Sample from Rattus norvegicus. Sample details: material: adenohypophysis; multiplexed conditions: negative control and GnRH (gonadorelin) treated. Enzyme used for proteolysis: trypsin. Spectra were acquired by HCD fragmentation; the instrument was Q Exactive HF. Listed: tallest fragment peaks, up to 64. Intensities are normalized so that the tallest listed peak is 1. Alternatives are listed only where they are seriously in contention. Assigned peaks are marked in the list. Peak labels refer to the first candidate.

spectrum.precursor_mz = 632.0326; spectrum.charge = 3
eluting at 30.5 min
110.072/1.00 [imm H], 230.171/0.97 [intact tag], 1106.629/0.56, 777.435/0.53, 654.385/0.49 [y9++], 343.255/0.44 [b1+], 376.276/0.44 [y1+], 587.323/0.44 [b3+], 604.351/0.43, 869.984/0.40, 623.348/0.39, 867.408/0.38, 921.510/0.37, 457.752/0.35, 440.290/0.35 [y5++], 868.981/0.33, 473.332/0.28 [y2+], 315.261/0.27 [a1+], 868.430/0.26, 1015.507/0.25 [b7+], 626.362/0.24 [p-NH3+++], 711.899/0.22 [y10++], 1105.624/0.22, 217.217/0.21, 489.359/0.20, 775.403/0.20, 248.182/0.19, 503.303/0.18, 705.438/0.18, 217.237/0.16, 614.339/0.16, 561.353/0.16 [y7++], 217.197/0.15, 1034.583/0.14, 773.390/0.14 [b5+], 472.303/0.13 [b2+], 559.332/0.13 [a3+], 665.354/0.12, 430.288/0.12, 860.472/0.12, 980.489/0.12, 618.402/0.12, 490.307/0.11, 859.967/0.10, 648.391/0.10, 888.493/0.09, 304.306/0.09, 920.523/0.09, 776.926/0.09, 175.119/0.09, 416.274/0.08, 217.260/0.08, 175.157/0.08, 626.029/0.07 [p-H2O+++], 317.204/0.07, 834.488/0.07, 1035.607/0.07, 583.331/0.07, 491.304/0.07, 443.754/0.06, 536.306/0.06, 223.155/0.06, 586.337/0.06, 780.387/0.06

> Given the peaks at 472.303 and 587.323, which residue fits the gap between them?
Gap 115.020: asparagine (N) with deamidation, residue mass 115.027.

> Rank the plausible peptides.
[+229.1629]-LEN[+0.9840]GELEHIRPK[+229.1629]
Est. probability: 0.99

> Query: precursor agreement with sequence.
The computed m/z is 632.0315; the error is therefore +1.8 ppm.

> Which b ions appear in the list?
b1, b2, b3, b5 and b7.

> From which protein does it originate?
Platelet-activating factor acetylhydrolase IB subunit alpha1 (Pafah1b3, O35263), residues 85 to 96.